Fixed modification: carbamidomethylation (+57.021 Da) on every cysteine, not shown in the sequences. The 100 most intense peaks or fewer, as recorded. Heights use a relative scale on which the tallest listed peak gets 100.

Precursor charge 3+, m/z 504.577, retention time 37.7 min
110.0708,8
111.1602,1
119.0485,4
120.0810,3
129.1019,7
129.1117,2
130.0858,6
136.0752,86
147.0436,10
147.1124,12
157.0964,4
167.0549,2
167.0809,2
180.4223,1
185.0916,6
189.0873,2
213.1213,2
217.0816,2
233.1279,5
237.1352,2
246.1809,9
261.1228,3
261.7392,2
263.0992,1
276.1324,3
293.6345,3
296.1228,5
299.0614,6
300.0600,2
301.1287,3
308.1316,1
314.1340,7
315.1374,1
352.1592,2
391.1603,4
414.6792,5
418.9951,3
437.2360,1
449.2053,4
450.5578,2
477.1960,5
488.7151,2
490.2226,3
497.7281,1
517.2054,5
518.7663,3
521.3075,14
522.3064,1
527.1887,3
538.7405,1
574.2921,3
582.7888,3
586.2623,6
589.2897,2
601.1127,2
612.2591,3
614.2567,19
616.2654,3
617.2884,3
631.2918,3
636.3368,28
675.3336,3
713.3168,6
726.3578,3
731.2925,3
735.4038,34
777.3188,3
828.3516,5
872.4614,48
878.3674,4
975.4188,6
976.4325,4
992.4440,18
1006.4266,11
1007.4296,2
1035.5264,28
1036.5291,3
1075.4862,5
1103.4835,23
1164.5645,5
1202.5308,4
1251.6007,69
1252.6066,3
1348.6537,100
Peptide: YPSEYHVDFQVK - very high, 99%
Modifications: none | Chemical formula: C71H98N16O21 | Monoisotopic mass: 1510.7092 Da | Species: Staphylococcus aureus | Precursor neutral mass: 1510.709 Da | Residues the ladder does not order: F9-Q10
Fragment assignments:
147.11: y1
246.18: y2
521.31: y4
636.34: y5
735.40: y6
872.46: y7
1035.53: y8
1164.56: y9
582.79: y9++
1251.60: y10
1348.65: y11
261.12: b2
477.20: b4
777.32: b6
129.10: y1-H2O
130.09: y1-NH3
233.13: a2
449.21: a4
157.10: internal PS-CO
167.08: internal PS-H2O
185.09: internal PS
189.09: internal SE-CO
217.08: internal SE
237.14: internal HV
276.13: internal FQ
296.12: internal PSE-H2O
301.13: internal YH
314.13: internal PSE
352.16: internal HVD
391.16: internal DFQ
517.21: internal SEYH
614.26: internal PSEYH
110.07: immonium H
120.08: immonium F
136.08: immonium Y
315.14: internal PSE iso1
522.31: y4 iso1
1036.53: y8 iso1
1252.61: y10 iso1

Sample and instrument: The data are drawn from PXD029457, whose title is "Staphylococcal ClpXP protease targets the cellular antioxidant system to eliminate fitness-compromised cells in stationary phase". Sample: Staphylococcus aureus. The digest was prepared with trypsin. Spectra were acquired on Orbitrap Fusion Lumos.